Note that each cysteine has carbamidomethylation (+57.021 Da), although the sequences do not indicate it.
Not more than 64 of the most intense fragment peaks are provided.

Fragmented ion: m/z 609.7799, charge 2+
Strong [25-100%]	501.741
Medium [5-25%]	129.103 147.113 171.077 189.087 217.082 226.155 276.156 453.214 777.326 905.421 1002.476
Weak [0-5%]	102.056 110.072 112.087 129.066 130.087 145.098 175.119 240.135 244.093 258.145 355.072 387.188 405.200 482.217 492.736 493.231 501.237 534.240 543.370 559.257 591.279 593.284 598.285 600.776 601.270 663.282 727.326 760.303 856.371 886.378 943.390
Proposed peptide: TDPKNEEEEK, 0.99
PTMs: none; Precursor error: +3.3 ppm; Backbone bonds with an ion: 9 of 9; Protein match: DBIRD complex subunit ZNF326 (ZNF326, Q5BKZ1); Organism: Homo sapiens; Observed mass: 1217.545 Da
Identified fragments: {"102.056": "E immonium", "129.103": "y1-H2O", "130.087": "y1-NH3", "147.113": "y1", "189.087": "a2", "217.082": "b2", "226.155": "int. PK", "244.093": "int. NE", "258.145": "y2-H2O", "276.156": "y2", "387.188": "y3-H2O", "405.200": "y3", "453.214": "y7^2", "492.736": "y8-H2O^2", "493.231": "y8-NH3^2", "501.741": "y8^2", "534.240": "y4", "559.257": "y9^2", "598.285": "int. PKNEE", "600.776": "prec-H2O^2", "601.270": "prec-NH3^2", "663.282": "y5", "727.326": "int. PKNEEE", "760.303": "y6-NH3", "777.326": "y6", "905.421": "y7", "1002.476": "y8"}

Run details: This sample is of Homo sapiens origin. The sample: material: cell line; strain: TOV112D. Cleavage enzyme: trypsin. For these spectra the fragmentation method was HCD.